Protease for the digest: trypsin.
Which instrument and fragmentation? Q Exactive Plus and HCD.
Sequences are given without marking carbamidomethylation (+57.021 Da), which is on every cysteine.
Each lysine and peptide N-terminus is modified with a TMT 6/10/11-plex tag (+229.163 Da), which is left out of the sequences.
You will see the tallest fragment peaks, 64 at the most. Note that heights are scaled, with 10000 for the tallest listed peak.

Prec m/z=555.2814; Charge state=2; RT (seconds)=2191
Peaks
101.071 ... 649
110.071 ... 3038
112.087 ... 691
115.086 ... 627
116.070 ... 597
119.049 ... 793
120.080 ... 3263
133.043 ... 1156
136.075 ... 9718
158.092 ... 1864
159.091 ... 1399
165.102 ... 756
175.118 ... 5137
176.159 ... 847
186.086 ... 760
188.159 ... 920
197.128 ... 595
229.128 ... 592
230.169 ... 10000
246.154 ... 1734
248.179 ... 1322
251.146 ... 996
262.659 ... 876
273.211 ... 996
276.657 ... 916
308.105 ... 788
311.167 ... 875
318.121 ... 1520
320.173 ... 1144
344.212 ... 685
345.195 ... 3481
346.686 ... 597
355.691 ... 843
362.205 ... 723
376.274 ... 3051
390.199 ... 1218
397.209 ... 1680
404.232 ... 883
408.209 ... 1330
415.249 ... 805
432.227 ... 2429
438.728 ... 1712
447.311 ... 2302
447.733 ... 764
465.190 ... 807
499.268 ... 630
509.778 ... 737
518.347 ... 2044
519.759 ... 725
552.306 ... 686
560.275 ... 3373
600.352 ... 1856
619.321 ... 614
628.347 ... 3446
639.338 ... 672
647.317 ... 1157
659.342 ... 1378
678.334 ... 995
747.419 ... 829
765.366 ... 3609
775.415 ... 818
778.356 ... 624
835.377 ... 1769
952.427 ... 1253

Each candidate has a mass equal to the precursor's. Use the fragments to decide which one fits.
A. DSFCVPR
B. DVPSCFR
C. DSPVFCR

The answer is C. Match counts for b and y ions: 5 for A, 4 for B and 7 for C.

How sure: very strong, 99%
What each peak is:
mz,ion
230.169,tag ion
175.118,y1
765.366,y6
345.195,b1
628.347,b4
120.080,immonium F
432.227,b2
158.092,y1-NH3
600.352,a4
318.121,y2-NH3
133.043,immonium C(cam)
678.334,y5
404.232,a2
747.419,a5
775.415,b5
465.190,y3-NH3
112.087,immonium R-NH3